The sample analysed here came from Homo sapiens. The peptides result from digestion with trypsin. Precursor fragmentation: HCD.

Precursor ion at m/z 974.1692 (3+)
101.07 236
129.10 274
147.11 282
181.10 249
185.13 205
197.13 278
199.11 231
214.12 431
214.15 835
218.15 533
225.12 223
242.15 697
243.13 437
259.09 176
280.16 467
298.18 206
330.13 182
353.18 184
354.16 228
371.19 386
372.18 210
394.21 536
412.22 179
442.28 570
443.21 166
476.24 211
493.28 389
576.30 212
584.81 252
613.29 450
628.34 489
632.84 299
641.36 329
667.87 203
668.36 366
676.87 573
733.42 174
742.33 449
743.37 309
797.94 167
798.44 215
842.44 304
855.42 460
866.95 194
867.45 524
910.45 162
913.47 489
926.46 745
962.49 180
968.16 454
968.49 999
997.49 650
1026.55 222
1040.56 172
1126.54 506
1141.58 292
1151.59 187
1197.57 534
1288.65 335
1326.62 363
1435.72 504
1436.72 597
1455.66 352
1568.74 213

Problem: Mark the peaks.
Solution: 147.11 y1; 218.15 y2; 476.24 y4; 613.29 y5; 742.33 y6; 855.42 y7; 926.46 y8; 997.49 y9; 1126.54 y10; 1197.57 y11; 1326.62 y12; 1455.66 y13; 1568.74 y14; 242.15 b2; 371.19 b3; 1040.56 b9; 584.81 b10^2+; 641.36 b11^2+; 676.87 b12^2+; 733.42 b13^2+; 797.94 b14^2+; 962.49 b17^2+; 129.10 y1-18; 225.12 b2-17; 353.18 b3-18; 354.16 b3-17; 910.45 b8-17; 1151.59 b10-17; 576.30 b10-17^2+; 632.84 b11-17^2+; 667.87 b12-18^2+; 668.36 b12-17^2+; 101.07 a1; 214.15 a2; 968.16 precursor-18^3+; 968.49 precursor-17^3+; 185.13 internal-LA; 243.13 internal-IE; 259.09 internal-EE; 330.13 internal-EEA; 372.18 internal-ELE; 443.21 internal-ALEE; 798.44 b14^2+ 13C

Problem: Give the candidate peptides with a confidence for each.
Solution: QIELEKADIQLALEEAEAALEHEEAK (90%)

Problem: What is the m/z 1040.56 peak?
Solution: The peak at m/z 1040.56 is the ion b9, which here means the first 9 residues (QIELEKADI), charge 1+.

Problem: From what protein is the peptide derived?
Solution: Myosin-3 (MYH3, P11055), residues 1533 to 1558.

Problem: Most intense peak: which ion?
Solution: The ion precursor-17^3+ accounts for m/z 968.49: the whole peptide after loss of ammonia.